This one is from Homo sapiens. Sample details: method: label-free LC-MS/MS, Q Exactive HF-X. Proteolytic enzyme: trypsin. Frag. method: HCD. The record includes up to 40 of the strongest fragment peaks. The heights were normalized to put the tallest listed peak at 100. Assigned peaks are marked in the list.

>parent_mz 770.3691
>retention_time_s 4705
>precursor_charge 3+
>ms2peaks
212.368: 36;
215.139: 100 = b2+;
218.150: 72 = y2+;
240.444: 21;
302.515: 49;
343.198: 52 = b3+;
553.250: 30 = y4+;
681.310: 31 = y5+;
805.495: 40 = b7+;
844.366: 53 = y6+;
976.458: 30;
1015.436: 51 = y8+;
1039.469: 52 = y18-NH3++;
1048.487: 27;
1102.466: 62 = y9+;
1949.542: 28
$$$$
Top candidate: TLQIIHVSEADSGNYQC(cys)IAK 40%
Precursor neutral mass: 2308.085 Da